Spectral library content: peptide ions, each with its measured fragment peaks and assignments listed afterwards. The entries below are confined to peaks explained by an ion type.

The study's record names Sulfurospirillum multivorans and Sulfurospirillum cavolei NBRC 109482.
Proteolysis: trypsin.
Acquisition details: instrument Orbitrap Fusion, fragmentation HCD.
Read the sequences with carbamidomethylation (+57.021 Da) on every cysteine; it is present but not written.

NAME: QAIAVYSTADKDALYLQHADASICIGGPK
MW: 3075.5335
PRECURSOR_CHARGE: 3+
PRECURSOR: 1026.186
m/z;Intensity;Ion
110.071;17;immonium H
129.102;8;y1-H2O
136.076;14;immonium Y
155.081;10;internal GP
172.108;16;a2
182.092;8;b2-H2O
200.103;44;b2
244.166;10;y2
295.176;7;b3-H2O
296.160;24;b3-NH3
301.187;9;y3
313.187;49;b3
358.208;22;y4
366.214;15;b4-H2O
367.198;30;b4-NH3
384.224;34;b4
455.298;8;a5
465.282;8;b5-H2O
466.266;16;b5-NH3
471.293;8;y5
483.293;17;b5
613.304;24;y12++
631.323;15;y6
744.408;7;y7
831.440;12;y8
902.477;19;y9
1017.504;29;y10
1020.180;11;precursor-H2O+++
1029.029;11;y19++
1029.530;22;y19++ isotope
1088.541;42;y11
1122.059;10;y21++
1122.563;18;y21++ isotope
1172.585;11;y22++
1173.086;26;y22++ isotope
1207.593;8;y12-H2O
1216.101;32;y23++
1216.601;55;y23++ isotope
1225.600;31;y12
1289.130;7;y24-NH3++
1297.633;44;y24++
1298.134;100;y24++ isotope
1347.167;12;y25++
1347.667;35;y25++ isotope
1353.659;9;y13
1382.684;17;y26++
1383.187;48;y26++ isotope
1466.741;9;y14
1629.806;8;y15
END
Assignment confidence: firm